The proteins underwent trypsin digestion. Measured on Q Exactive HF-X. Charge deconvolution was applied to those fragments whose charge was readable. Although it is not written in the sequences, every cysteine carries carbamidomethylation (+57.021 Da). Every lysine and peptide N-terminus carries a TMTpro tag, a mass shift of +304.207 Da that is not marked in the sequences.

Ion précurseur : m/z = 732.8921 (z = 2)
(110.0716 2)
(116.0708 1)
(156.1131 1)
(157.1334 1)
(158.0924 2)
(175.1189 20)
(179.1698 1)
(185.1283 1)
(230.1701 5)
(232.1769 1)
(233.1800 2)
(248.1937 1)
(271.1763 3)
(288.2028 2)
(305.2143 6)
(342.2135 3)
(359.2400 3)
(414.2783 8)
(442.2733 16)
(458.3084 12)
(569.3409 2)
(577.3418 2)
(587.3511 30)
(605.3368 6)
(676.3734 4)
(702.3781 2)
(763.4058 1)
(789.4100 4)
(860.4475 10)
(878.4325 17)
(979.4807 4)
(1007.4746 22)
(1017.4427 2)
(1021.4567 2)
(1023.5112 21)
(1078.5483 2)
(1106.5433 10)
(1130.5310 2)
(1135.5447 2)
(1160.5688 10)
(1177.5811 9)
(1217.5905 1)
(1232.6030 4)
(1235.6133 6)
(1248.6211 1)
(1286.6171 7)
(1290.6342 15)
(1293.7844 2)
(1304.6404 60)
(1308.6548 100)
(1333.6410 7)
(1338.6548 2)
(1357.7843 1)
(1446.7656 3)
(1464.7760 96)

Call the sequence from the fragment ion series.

The precursor at m/z 732.8921 with charge 2+ has a neutral mass of 1463.770 Da.

y series, read from the C-terminus, starting from water plus a proton (19.018):
y1 175.1189: +156.1011 = R
y2 288.2028: +113.0839 = L/I
y3 359.2400: +71.0372 = A
y4 458.3084: +99.0684 = V
y5 587.3511: +129.0427 = E
y6 702.3781: +115.0270 = D
y7 789.4100: +87.0319 = S
y8 860.4475: +71.0375 = A
y9 1023.5112: +163.0637 = Y
Delta (MH+ - last y): 441.27 = H with the terminal +304.21

From the N-terminus, the b series, with one proton (1.007) as its origin:
b1 442.2733: +441.2660 = H with the terminal +304.21
b2 605.3368: +163.0635 = Y
b3 676.3734: +71.0366 = A
b4 763.4058: +87.0324 = S
b5 878.4325: +115.0267 = D
b6 1007.4746: +129.0421 = E
b7 1106.5433: +99.0687 = V
b8 1177.5811: +71.0378 = A
MH+ less water exceeds the last b ion by 269.19, corresponding to a gap that could be L/I + R

With a calculated mass of 1463.769 Da, HYASDEVAIR is the matched peptide. Telling L from I takes more than these masses.

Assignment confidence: high
Fragment ions:
imm(H): 110.0716
AI-28 internal: 157.1334
y1-17: 158.0924
y1: 175.1189
AI internal: 185.1283
y2-17: 271.1763
y2: 288.2028
cleaved tag: 305.2143
y3-17: 342.2135
y3: 359.2400
a1: 414.2783
b1: 442.2733
y4: 458.3084
y5-18: 569.3409
a2: 577.3418
y5: 587.3511
b2: 605.3368
b3: 676.3734
y6: 702.3781
b4: 763.4058
y7: 789.4100
y8: 860.4475
b5: 878.4325
a6: 979.4807
b6: 1007.4746
y9: 1023.5112
a7: 1078.5483
b7: 1106.5433
b8: 1177.5811
p: 1464.7760